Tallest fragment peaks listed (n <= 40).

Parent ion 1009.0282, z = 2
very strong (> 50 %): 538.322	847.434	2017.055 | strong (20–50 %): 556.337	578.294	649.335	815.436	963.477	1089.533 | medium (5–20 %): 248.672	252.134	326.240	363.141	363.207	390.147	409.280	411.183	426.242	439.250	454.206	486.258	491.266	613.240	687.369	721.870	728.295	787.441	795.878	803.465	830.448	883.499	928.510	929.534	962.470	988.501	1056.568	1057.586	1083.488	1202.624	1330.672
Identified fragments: 491.266 y(4), 578.294 y(5) +S, 649.335 y(6) +A, 847.434 y(8) +PT, 1089.533 y(10) +QN, 1202.624 y(11) +I, 1330.672 y(12) +Q, 795.878 y(14)(2+) +EM, 326.240 b(3) +VLL, 556.337 b(5) +TE, 687.369 b(6) +M, 815.436 b(7) +Q, 928.510 b(8) +I, 1056.568 b(9) +Q, 409.280 b(4)-H2O, 538.322 b(5)-H2O, 787.441 a(7)
Sequence: VLLTEMQIQNPTASC[Carbamidomethyl]IAK
Confidence in the match: high, 99%
Alternative assignments: none found
PTMs: carbamidomethylation on C15; Chemical formula: C86H149N23O28S2; Theoretical neutral mass: 2016.0384 Da; Mass error: +1.7 ppm; Backbone bonds with an ion: 11 of 17; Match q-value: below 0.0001; Protein match: T-complex protein 1 subunit zeta (cct6, O94515); Residues: 60-77; Order not fixed by the main ion series: V1-L3, P11-T12, C15-K18

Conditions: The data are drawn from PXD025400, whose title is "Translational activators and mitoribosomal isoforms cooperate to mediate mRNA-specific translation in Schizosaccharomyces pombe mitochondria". The sample originates from Schizosaccharomyces pombe 927. Experimental condition: material: mitochondria; extract: anti-cMyc immunoprecipitate. Digestion was done with trypsin. Tandem mass spectra were obtained on timsTOF Pro.